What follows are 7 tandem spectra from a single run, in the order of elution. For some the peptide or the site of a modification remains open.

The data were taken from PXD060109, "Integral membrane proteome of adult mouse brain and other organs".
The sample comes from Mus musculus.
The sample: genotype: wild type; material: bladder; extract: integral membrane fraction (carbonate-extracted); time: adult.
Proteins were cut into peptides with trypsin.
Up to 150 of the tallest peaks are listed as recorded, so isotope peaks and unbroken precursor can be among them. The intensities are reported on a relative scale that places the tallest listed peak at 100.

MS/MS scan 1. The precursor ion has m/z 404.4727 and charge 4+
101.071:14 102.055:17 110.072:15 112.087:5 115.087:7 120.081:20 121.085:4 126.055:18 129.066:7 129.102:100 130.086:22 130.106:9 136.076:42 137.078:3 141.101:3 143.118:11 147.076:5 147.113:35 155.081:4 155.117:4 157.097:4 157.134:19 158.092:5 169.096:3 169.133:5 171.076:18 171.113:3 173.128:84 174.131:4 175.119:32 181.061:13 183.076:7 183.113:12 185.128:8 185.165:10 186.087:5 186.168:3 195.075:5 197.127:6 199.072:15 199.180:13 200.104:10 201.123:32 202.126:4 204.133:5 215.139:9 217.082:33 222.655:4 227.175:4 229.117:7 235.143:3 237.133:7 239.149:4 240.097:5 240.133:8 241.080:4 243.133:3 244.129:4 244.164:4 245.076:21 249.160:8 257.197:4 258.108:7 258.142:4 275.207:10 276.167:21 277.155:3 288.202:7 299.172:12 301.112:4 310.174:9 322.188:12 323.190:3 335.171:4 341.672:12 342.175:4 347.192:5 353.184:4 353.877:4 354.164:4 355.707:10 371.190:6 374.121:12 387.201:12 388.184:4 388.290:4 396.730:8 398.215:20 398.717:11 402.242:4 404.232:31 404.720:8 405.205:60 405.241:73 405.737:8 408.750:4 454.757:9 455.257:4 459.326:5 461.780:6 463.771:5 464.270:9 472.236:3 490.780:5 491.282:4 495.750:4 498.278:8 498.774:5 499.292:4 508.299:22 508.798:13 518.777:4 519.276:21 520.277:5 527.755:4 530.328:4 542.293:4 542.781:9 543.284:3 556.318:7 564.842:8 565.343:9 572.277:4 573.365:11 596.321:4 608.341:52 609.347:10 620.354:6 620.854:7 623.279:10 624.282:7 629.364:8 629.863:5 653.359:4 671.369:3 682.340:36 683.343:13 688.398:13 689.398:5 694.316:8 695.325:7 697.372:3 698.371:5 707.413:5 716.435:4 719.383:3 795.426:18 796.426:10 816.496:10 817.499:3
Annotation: 101.071 = immonium Q; 102.055 = immonium E; 129.102 = y1-H2O; 130.086 = y1-NH3; 130.106 = y1-H2O isotope; 147.113 = y1; 201.123 = a2; 202.126 = a2 isotope; 229.117 = b2; 257.197 = y2-H2O; 275.207 = y2; 388.290 = y3; 408.750 = y7 2+; 459.326 = y4; 464.270 = y8-NH3 2+; 508.299 = y9 2+; 508.798 = y9 2+ isotope; 556.318 = y10-NH3 2+; 564.842 = y10 2+; 565.343 = y10 2+ isotope; 573.365 = y5; 620.354 = y11-H2O 2+; 620.854 = y11-NH3 2+; 629.364 = y11 2+; 629.863 = y11 2+ isotope; 671.369 = y6-NH3; 688.398 = y6; 689.398 = y6 isotope; 816.496 = y7; 817.499 = y7 isotope
Possible peptides:
  LDEEIAQKN[+0.9840]NALKK, probability 85%
  LDEEIAQKNN[+0.9840]ALKK, probability 10%
Error: -0.5 ppm

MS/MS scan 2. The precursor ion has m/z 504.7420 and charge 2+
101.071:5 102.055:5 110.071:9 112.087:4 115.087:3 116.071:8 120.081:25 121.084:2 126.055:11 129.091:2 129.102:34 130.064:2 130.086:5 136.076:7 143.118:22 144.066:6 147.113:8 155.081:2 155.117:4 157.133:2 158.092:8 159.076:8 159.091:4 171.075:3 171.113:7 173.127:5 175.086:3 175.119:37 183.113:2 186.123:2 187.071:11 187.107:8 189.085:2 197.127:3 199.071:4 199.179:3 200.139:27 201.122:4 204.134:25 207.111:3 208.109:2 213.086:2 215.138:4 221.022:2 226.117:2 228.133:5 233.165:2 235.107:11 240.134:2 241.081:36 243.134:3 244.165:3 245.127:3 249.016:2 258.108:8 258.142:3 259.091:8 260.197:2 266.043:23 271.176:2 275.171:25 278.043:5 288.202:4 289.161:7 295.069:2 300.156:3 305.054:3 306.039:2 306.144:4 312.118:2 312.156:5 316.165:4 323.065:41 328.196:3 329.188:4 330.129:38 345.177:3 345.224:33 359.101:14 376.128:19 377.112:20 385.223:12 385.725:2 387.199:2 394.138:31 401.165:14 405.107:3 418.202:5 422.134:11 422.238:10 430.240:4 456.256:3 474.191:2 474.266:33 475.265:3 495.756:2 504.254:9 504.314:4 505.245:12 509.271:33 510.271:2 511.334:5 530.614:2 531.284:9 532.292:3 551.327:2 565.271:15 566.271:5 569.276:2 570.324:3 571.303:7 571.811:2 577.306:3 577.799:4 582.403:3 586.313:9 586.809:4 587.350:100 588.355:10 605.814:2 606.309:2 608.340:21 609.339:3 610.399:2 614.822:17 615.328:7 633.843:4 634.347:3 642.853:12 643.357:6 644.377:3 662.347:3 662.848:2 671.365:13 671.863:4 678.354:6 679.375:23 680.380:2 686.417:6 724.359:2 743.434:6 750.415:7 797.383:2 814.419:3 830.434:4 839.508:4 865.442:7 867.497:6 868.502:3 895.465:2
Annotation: 102.055 = immonium E; 112.087 = immonium R-NH3; 158.092 = y1-NH3; 175.119 = y1; 249.016 = b2-NH3; 266.043 = b2; 271.176 = y2-NH3; 288.202 = y2; 295.069 = a3; 300.156 = int LEG; 305.054 = b3-H2O; 306.039 = b3-NH3; 323.065 = b3; 328.196 = y3-NH3; 345.224 = y3; 394.138 = a4; 405.107 = b4-NH3; 422.134 = b4; 456.256 = y4-H2O; 474.266 = y4; 475.265 = y4 isotope; 570.324 = y5-NH3; 587.350 = y5; 588.355 = y5 isotope; 686.417 = y6; 743.434 = y7
Possible peptides:
  C[+47.9847]NGVLEGIR, probability 85%
Error: -1.1 ppm

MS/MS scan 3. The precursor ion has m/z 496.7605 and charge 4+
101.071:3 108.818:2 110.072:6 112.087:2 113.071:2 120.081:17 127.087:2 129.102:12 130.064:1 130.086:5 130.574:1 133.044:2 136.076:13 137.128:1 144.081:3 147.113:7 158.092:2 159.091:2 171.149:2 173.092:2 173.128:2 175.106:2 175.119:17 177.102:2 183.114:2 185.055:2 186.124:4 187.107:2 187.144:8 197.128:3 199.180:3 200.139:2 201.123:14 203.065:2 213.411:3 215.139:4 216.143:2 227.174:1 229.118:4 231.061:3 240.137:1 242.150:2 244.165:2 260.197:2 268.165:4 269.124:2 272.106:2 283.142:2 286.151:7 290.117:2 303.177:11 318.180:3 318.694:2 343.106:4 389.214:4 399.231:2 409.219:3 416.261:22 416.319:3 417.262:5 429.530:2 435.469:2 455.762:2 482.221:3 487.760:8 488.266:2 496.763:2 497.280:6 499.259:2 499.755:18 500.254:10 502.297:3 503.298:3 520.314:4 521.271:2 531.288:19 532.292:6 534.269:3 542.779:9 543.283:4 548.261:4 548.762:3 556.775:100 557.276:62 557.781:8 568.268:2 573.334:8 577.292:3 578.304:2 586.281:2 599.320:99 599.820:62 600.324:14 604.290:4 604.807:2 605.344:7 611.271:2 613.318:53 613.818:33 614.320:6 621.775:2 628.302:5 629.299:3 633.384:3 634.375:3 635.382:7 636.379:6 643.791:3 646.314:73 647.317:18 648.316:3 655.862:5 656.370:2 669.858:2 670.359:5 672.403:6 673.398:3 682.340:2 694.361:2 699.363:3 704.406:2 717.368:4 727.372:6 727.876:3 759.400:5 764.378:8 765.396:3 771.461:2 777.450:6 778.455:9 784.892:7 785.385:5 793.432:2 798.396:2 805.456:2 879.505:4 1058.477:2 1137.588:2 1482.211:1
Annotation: 101.071 = a1; 112.087 = immonium R-NH3; 158.092 = y1-NH3; 175.119 = y1; 199.180 = int LI-CO; 201.123 = int VE-CO; 203.065 = int DD-CO; 227.174 = int LI; 229.118 = int VE; 231.061 = int DD; 242.150 = int LQ; 286.151 = y2-NH3; 303.177 = y2; 399.231 = y3-NH3; 409.219 = b10 3+; 416.261 = y3; 417.262 = y3 isotope; 496.763 = precursor 4+; 499.259 = b4; 499.755 = b8 2+; 500.254 = b8 2+ isotope; 531.288 = y4; 532.292 = y4 isotope; 534.269 = y13 3+; 548.261 = b9-NH3 2+; 548.762 = b9-NH3 2+ isotope; 556.775 = b9 2+; 557.276 = b9 2+ isotope; 557.781 = b9 2+ 2nd isotope; 604.807 = b10-NH3 2+; 613.318 = b10 2+; 613.818 = b10 2+ isotope; 614.320 = b10 2+ 2nd isotope; 628.302 = y5-H2O; 629.299 = y5-H2O isotope; 646.314 = y5; 647.317 = y5 isotope; 648.316 = y5 2nd isotope; 669.858 = b11 2+; 727.372 = b6; 759.400 = y6; 784.892 = b13 2+
Possible peptides:
  [+57.0215]-ARVDVERDNLIDDLQR, probability 30%
  ARVD[+57.0215]VERDNLIDDLQR, probability 25%
  ARVDVERD[+57.0215]NLIDDLQR, probability 10%

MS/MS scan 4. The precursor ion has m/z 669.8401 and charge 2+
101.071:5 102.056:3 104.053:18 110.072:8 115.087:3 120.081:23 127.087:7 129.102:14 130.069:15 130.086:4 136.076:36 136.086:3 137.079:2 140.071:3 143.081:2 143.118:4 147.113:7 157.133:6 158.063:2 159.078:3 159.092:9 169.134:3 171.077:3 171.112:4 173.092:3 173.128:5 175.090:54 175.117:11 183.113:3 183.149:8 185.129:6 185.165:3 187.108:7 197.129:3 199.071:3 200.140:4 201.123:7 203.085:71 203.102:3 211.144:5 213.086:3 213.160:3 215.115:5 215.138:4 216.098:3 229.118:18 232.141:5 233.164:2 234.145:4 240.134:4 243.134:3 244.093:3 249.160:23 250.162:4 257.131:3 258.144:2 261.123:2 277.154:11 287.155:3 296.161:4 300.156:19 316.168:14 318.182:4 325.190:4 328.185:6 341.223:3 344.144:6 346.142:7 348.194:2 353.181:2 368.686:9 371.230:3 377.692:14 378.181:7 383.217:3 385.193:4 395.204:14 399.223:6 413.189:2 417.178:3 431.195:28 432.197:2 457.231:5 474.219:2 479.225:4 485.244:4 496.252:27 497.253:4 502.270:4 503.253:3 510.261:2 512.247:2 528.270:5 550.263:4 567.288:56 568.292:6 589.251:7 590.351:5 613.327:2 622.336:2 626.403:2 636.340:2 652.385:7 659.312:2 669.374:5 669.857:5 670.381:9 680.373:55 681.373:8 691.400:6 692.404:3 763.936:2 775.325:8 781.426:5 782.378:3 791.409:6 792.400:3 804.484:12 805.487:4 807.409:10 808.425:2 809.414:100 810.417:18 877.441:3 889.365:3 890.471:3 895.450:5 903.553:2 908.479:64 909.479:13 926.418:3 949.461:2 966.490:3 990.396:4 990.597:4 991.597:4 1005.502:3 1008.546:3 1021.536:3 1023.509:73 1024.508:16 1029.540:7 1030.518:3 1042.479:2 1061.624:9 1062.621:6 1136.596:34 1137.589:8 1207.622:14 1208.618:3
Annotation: none made
Possible peptides: unknown

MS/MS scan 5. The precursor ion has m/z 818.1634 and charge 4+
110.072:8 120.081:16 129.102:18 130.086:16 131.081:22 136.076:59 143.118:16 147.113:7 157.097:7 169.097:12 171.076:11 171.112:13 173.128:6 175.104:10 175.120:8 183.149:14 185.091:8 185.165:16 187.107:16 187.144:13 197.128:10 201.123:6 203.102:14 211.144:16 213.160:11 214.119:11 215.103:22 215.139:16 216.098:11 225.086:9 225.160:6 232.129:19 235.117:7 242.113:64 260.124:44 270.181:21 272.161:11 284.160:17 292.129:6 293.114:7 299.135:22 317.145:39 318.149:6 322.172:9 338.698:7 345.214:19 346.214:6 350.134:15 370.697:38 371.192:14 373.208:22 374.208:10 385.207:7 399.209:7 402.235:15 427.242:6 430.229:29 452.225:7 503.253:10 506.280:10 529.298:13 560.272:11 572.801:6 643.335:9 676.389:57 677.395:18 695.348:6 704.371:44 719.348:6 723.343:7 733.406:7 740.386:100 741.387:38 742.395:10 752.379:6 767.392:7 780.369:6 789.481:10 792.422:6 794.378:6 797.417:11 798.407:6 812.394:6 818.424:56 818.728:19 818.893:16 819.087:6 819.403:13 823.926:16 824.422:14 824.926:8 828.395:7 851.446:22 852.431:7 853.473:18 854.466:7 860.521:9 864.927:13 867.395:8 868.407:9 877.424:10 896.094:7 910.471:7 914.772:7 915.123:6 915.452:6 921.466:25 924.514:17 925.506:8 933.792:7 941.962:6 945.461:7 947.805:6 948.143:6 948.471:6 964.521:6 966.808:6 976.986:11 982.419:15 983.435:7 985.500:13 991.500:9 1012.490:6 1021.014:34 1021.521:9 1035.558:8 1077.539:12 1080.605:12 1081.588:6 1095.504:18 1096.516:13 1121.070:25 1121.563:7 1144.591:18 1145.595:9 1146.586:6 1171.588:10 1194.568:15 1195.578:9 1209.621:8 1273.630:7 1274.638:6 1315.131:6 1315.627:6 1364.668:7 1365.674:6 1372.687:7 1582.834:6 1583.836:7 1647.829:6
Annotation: 110.072 = immonium H; 131.081 = a1; 136.076 = immonium Y; 175.120 = y1; 232.129 = a2; 242.113 = b2-H2O; 260.124 = b2; 270.181 = int GIV; 272.161 = int TGI; 292.129 = int GYA; 299.135 = b3-H2O; 317.145 = b3; 318.149 = b3 isotope; 322.172 = y5 2+; 338.698 = y6-CH4SO 2+; 350.134 = int YEG; 370.697 = y6 2+; 374.208 = int PIY; 402.235 = a4; 427.242 = y7 2+; 430.229 = b4; 452.225 = int VTHN; 503.253 = int PIYE; 506.280 = y4; 529.298 = b5; 560.272 = int PIYEG; 572.801 = y10 2+; 643.335 = y5; 676.389 = y6-CH4SO; 677.395 = y6-CH4SO isotope; 740.386 = y6; 741.387 = y6 isotope; 742.395 = y6 2nd isotope; 812.394 = b16 2+; 823.926 = y14 2+; 824.422 = y14 2+ isotope; 824.926 = y14 2+ 2nd isotope; 853.473 = y7; 921.466 = y16-H2O 2+; 924.514 = y8; 1144.591 = y10; 1145.595 = y10 isotope; 1273.630 = b13; 1274.638 = b13 isotope; 1582.834 = y14-CH4SO; 1583.836 = y14-CH4SO isotope
Possible peptides:
  [+57.0215]-TTGIVLDSGDGVTHNVPIYEGYALPHAIM[+15.9949]R, probability 40%

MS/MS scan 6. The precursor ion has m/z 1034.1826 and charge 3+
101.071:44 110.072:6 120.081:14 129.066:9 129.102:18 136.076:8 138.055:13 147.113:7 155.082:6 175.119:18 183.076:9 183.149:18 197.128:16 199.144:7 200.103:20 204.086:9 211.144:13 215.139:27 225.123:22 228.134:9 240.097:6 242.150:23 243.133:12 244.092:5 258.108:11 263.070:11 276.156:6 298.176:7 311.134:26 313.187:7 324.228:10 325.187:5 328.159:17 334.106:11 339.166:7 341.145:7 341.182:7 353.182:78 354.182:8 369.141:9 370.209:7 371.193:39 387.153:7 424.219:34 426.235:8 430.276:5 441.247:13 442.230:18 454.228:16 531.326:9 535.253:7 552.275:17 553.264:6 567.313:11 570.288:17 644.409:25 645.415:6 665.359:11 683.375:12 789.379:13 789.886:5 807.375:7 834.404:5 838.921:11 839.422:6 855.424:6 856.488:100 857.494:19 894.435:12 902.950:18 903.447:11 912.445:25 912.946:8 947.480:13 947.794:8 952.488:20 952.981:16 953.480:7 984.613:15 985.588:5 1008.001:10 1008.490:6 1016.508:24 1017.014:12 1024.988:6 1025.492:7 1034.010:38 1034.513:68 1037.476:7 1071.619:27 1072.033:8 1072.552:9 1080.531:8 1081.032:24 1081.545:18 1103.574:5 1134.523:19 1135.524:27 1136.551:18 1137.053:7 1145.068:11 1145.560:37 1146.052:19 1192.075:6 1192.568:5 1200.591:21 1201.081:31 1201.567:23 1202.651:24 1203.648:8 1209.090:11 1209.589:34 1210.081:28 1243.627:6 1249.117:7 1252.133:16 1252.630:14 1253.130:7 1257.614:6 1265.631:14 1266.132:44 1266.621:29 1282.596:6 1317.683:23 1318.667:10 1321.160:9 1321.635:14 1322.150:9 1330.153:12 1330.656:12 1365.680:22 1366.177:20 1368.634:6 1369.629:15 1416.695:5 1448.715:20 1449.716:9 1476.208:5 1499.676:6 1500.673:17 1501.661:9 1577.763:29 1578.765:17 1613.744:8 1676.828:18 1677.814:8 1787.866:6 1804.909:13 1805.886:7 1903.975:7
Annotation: 101.071 = immonium Q; 175.119 = y1; 200.103 = int QA; 215.139 = a2; 225.123 = b2-H2O; 228.134 = int QV; 240.097 = int QE-H2O; 242.150 = int LQ; 243.133 = b2; 258.108 = int QE; 313.187 = int LQA; 328.159 = int QAQ; 334.106 = int DMS; 341.182 = int KPD; 353.182 = b3-H2O; 354.182 = b3-H2O isotope; 369.141 = int QEQ[+0.9840]-H2O; 370.209 = int QLQ; 371.193 = b3; 387.153 = int QEQ[+0.9840]; 424.219 = b4-H2O; 430.276 = y4; 441.247 = int LQAQ; 442.230 = b4; 531.326 = y5; 552.275 = b5-H2O; 553.264 = b5-NH3; 570.288 = b5; 644.409 = y6; 645.415 = y6 isotope; 665.359 = b6-H2O; 683.375 = b6; 789.379 = y14 2+; 789.886 = y14 2+ isotope; 838.921 = y15 2+; 839.422 = y15 2+ isotope; 856.488 = y8; 857.494 = y8 isotope; 894.435 = y16-NH3 2+; 902.950 = y16 2+; 903.447 = y16 2+ isotope; 952.488 = y17 2+; 952.981 = y17 2+ isotope; 953.480 = y17 2+ 2nd isotope; 1008.001 = y18-NH3 2+; 1016.508 = y18 2+; 1017.014 = y18 2+ isotope; 1071.619 = y10; 1072.033 = y19-H2O 2+; 1081.032 = y19 2+; 1136.551 = y20-H2O 2+; 1137.053 = y20-H2O 2+ isotope; 1145.560 = y20 2+; 1146.052 = y20 2+ isotope; 1200.591 = y21-H2O 2+; 1202.651 = y11; 1203.648 = y11 isotope; 1209.589 = y21 2+; 1210.081 = y21 2+ isotope; 1257.614 = y22-NH3 2+; 1266.132 = y22 2+; 1317.683 = y12; 1321.160 = y23-H2O 2+; 1321.635 = y23-NH3 2+; 1330.153 = y23 2+; 1330.656 = y23 2+ isotope; 1365.680 = y24 2+; 1366.177 = y24 2+ isotope; 1448.715 = y13; 1449.716 = y13 isotope; 1577.763 = y14; 1578.765 = y14 isotope; 1676.828 = y15; 1787.866 = y16-NH3; 1804.909 = y16; 1903.975 = y17
Possible peptides:
  ELQAQLQEQ[+0.9840]QVQVEMDMSKPDLTAALR, probability 75%
  ELQAQLQ[+0.9840]EQQVQVEMDMSKPDLTAALR, probability 10%
  ELQAQLQEQQ[+0.9840]VQVEMDMSKPDLTAALR, probability 10%

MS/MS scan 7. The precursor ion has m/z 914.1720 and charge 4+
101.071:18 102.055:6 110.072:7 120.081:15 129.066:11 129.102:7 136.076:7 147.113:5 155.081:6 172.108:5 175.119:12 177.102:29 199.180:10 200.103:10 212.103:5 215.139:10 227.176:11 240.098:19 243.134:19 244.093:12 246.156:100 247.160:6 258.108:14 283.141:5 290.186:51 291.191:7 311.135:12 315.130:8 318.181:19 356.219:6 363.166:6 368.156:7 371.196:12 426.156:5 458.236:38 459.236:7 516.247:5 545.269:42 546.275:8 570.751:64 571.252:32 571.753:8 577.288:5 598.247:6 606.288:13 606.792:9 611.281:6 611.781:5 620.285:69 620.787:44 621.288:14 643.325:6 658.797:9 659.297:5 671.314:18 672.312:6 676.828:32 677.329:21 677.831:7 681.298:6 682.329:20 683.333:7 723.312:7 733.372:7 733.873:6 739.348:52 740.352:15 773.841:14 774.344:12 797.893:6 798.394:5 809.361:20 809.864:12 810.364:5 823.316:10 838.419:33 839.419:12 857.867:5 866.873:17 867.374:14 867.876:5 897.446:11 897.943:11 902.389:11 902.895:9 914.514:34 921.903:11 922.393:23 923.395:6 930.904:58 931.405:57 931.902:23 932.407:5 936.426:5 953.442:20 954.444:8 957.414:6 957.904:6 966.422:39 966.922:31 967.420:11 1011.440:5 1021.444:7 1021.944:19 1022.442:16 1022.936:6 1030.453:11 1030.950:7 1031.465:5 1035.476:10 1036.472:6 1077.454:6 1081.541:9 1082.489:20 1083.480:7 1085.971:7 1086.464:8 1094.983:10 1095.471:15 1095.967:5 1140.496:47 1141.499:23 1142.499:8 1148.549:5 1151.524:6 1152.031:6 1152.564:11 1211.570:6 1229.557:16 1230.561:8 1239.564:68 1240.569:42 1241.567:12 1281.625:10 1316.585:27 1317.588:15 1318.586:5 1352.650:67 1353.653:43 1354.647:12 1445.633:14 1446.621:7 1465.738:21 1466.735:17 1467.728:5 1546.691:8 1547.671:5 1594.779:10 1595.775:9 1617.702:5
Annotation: 101.071 = immonium Q; 102.055 = immonium E; 110.072 = immonium H; 120.081 = immonium F; 129.066 = int AG; 155.081 = int PG; 172.108 = int QA-CO; 175.119 = y1; 177.102 = a1; 199.180 = int LL-CO; 200.103 = int QA; 212.103 = int PGG; 215.139 = int LE-CO; 227.176 = int LL; 240.098 = int EQ-H2O; 243.134 = int LE; 244.093 = int GGE; 246.156 = y2; 247.160 = y2 isotope; 258.108 = int EQ; 290.186 = a2; 291.191 = a2 isotope; 315.130 = int AGAD; 318.181 = b2; 356.219 = int LLE; 458.236 = y4; 459.236 = y4 isotope; 516.247 = b4-H2O; 545.269 = y5; 546.275 = y5 isotope; 570.751 = b10 2+; 571.252 = b10 2+ isotope; 571.753 = b10 2+ 2nd isotope; 611.281 = b11-H2O 2+; 611.781 = b11-H2O 2+ isotope; 620.285 = b11 2+; 620.787 = b11 2+ isotope; 621.288 = b11 2+ 2nd isotope; 658.797 = y12 2+; 659.297 = y12 2+ isotope; 671.314 = b5; 672.312 = b5 isotope; 676.828 = b12 2+; 677.329 = b12 2+ isotope; 677.831 = b12 2+ 2nd isotope; 682.329 = y6; 683.333 = y6 isotope; 723.312 = y13 2+; 733.372 = b13 2+; 733.873 = b13 2+ isotope; 739.348 = y7; 740.352 = y7 isotope; 773.841 = y14 2+; 774.344 = y14 2+ isotope; 797.893 = b14 2+; 798.394 = b14 2+ isotope; 809.361 = y15 2+; 809.864 = y15 2+ isotope; 810.364 = y15 2+ 2nd isotope; 838.419 = y8; 839.419 = y8 isotope; 857.867 = y16-H2O 2+; 866.873 = y16 2+; 867.374 = y16 2+ isotope; 867.876 = y16 2+ 2nd isotope; 897.446 = b16 2+; 897.943 = b16 2+ isotope; 902.389 = y17 2+; 902.895 = y17 2+ isotope; 921.903 = y18-H2O 2+; 922.393 = y18-NH3 2+; 930.904 = y18 2+; 931.405 = y18 2+ isotope; 931.902 = y18 2+ 2nd isotope; 932.407 = y18 2+ 3rd isotope; 936.426 = y9-NH3; 953.442 = y9; 954.444 = y9 isotope; 957.414 = y19-H2O 2+; 957.904 = y19-NH3 2+; 966.422 = y19 2+; 966.922 = y19 2+ isotope; 967.420 = y19 2+ 2nd isotope; 1021.444 = y20-H2O 2+; 1021.944 = y20-NH3 2+; 1022.442 = y20-NH3 2+ isotope; 1022.936 = y20-NH3 2+ 2nd isotope; 1030.453 = y20 2+; 1030.950 = y20 2+ isotope; 1082.489 = y10; 1085.971 = y21-H2O 2+; 1086.464 = y21-H2O 2+ isotope; 1094.983 = y21 2+; 1140.496 = b10; 1141.499 = b10 isotope; 1142.499 = b10 2nd isotope; 1151.524 = y22 2+; 1152.031 = y22 2+ isotope; 1211.570 = a11; 1229.557 = y11; 1230.561 = y11 isotope; 1239.564 = b11; 1240.569 = b11 isotope; 1241.567 = b11 2nd isotope; 1316.585 = y12; 1317.588 = y12 isotope; 1318.586 = y12 2nd isotope; 1352.650 = b12; 1353.653 = b12 isotope; 1354.647 = b12 2nd isotope; 1445.633 = y13; 1465.738 = b13; 1466.735 = b13 isotope; 1467.728 = b13 2nd isotope; 1546.691 = y14; 1594.779 = b14; 1595.775 = b14 isotope; 1617.702 = y15
Possible peptides:
  [+57.0215]-FLSEHPGGEEVLLEQAGADATESFEDVGHSPDAR, probability 25%
  FLSE[+57.0215]HPGGEEVLLEQAGADATESFEDVGHSPDAR, probability 5%
  FLSEH[+57.0215]PGGEEVLLEQAGADATESFEDVGHSPDAR, probability 5%